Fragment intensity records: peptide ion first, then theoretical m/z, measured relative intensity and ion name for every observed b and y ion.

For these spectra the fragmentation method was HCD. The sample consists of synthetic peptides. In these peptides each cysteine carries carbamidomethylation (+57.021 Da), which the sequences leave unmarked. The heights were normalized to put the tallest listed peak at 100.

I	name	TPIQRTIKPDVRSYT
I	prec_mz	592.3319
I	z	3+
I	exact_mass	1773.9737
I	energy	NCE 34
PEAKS
[120.0655,8] y1
[199.1077,15] b2
[283.1288,1] y2
[298.6794,9] b5(2+)
[312.1918,3] b3
[349.2032,7] b6(2+)
[405.7452,2] b7(2+)
[419.2087,50] y7(2+)
[440.2504,2] b4
[469.7927,9] b8(2+)
[483.2562,9] y8(2+)
[518.3191,2] b9(2+)
[575.8326,4] b10(2+)
[596.3515,9] b5
[625.3304,100] y5
[668.3726,5] y11(2+)
[697.3992,8] b6
[732.4019,24] y12(2+)
[740.3574,20] y6
[788.9439,37] y13(2+)
[810.4832,12] b7
[837.4101,84] y7
[938.5782,13] b8
[965.5051,8] y8
[1179.6368,2] y10

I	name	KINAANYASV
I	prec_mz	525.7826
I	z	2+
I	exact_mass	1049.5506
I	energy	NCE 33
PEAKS
[118.0863,51] y1
[205.1183,100] y2
[242.1863,5] b2
[249.6554,2] b5(2+)
[276.1554,2] y3
[306.6768,2] b6(2+)
[356.2292,3] b3
[388.2085,6] b7(2+)
[423.7271,2] b8(2+)
[427.2664,5] b4
[467.2431,9] b9(2+)
[498.3035,9] b5
[612.3464,37] b6
[775.4097,31] b7
[846.4468,16] b8
[922.4629,10] y9
[933.4789,7] b9

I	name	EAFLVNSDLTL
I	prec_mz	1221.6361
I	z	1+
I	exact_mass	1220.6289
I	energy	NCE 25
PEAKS
[201.0870,5] b2
[348.1554,50] b3
[461.2395,94] b4
[548.2926,4] y5
[560.3079,100] b5
[662.3356,57] y6
[674.3508,40] b6
[761.3828,67] b7
[874.4880,18] y8
[876.4098,93] b8
[989.4938,82] b9
[1021.5565,11] y9
[1090.5415,61] b10